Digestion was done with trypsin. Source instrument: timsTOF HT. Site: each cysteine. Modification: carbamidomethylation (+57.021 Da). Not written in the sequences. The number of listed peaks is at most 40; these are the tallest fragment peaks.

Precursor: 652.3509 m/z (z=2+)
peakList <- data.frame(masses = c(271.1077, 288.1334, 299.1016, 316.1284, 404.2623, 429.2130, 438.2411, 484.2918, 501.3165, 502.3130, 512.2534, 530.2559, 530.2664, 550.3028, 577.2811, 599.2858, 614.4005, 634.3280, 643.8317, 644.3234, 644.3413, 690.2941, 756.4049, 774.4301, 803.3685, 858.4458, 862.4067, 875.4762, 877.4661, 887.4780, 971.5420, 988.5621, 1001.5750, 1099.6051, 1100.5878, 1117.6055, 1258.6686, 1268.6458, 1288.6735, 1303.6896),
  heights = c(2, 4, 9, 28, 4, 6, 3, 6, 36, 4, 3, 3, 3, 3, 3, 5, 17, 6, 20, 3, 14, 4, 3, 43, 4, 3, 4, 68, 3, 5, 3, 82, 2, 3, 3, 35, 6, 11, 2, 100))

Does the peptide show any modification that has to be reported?
No, there is none to report.

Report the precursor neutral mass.
Take the m/z, subtract 1.00728, multiply what remains by 2, and you get 1302.687 Da.

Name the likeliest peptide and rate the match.
WELTCIPTKR, probability 99%

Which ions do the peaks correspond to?
a2 at 288.1334; b2 at 316.1284; y3 at 404.2623; b3 at 429.2130; y7^2 at 438.2411; y4-NH3 at 484.2918; y4 at 501.3165; b4-H2O at 512.2534; b4 at 530.2559; y9-H2O^2 at 550.3028; y5 at 614.4005; p-NH3^2 at 643.8317; b5 at 690.2941; y6 at 774.4301; b6 at 803.3685; y7-NH3 at 858.4458; y7 at 875.4762; y8-NH3 at 971.5420; y8 at 988.5621; y9-H2O at 1099.6051; y9-NH3 at 1100.5878; y9 at 1117.6055; p at 1303.6896

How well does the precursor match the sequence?
Calculated m/z 652.3450 implies an error of +9.0 ppm.

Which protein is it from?
Uncharacterized protein (D1631_11500, A0A3M7THE0), residues 233 to 242; number of other genes with the same peptide: 1.

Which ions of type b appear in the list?
b2, b3, b4, b5 and b6.

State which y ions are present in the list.
y3, y4, y5, y6, y7, y8 and y9.